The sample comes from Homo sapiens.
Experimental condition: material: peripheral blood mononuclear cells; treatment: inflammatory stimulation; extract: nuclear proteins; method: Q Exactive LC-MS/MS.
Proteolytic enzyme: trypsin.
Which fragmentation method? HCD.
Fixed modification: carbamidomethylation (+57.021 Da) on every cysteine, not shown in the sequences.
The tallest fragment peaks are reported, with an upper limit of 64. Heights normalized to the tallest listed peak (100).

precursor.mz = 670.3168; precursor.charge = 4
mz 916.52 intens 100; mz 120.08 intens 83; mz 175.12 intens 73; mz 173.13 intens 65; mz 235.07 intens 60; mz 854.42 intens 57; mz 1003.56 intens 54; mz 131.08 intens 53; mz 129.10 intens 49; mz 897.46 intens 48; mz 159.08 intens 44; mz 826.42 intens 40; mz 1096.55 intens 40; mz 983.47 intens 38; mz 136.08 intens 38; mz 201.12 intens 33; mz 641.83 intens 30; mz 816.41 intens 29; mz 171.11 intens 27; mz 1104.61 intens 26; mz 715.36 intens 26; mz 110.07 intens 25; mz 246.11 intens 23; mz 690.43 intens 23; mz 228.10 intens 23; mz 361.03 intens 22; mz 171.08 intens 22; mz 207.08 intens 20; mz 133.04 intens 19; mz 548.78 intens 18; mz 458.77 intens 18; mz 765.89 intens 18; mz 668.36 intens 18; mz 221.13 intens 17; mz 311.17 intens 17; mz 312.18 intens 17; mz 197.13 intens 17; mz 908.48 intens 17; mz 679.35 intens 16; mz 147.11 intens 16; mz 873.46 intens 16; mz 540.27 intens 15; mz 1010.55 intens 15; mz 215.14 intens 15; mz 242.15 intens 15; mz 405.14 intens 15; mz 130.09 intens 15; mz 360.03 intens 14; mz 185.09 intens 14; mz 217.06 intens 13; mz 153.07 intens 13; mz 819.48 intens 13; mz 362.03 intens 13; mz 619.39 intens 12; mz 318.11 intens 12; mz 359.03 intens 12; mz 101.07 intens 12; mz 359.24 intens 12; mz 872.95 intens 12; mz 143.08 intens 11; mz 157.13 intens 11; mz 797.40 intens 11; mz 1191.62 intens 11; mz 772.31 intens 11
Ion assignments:
mz,ion
175.12,y1+
312.18,y2+
540.27,y4+
668.36,y5+
797.40,y6+
854.42,y7+
983.47,y8+
1096.55,y9+
548.78,y9++
641.83,y11++
715.36,y12++
765.89,y13++
816.41,y14++
872.95,y15++
908.48,y16++
159.08,b2+
246.11,b3+
228.10,b3-H2O+
131.08,a2+
110.07,Imm-H
120.08,Imm-F
133.04,Imm-C(cam)
873.46,y15++ 13C
Top candidate: SASLDN(+0.98)GGCALTTFSVLEGEKNNHR (high)
Molecular formula: C110H176N34O42S
Calculated monoisotopic mass: 2677.2402 Da
Error: -0.8 ppm
Backbone bonds with an ion: 16 of 24
Organism: Homo sapiens
Measured neutral mass: 2677.238 Da
Order not shown by the fragments: S1-A2, L4-C9, S15-V16